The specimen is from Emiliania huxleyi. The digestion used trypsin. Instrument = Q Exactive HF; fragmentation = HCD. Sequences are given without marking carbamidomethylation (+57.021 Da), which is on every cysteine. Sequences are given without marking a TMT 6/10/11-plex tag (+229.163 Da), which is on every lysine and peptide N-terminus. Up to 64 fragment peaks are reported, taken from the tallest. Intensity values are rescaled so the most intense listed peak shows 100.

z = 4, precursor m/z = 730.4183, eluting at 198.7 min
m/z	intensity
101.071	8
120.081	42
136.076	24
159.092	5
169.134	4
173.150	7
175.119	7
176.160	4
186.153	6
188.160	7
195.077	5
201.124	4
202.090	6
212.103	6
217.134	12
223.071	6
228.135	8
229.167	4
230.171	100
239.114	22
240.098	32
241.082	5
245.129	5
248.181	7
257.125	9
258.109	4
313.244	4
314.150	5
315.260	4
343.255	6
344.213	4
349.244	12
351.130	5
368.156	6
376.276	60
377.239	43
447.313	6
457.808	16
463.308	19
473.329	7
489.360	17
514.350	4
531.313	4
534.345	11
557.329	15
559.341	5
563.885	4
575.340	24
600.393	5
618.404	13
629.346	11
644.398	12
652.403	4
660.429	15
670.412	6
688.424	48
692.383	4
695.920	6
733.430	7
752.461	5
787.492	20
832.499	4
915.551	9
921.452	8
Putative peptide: FPTLVQQQEDLSNKVDEIK (firm)
Modified residues: only the fixed ones
Molecular formula: C122[13C]12H219N28[15N]3O40
Cleavages seen: 13 of 18
Explained peaks:
101.071: imm(Q)
120.081: imm(F)
201.124: internal-LS
228.135: internal-VQ
230.171: whole tag
240.098: internal-QE-H2O
257.125: internal-QQ
258.109: internal-QE
349.244: a1
376.276: y1
377.239: b1
489.360: y2
557.329: b3-H2O
559.341: internal-SNK
575.340: b3
600.393: y3-H2O
618.404: y3
652.403: y7++
660.429: a4
670.412: b4-H2O
688.424: b4
695.920: y8++
733.430: y4
752.461: y9++
787.492: b5
832.499: y5
915.551: b6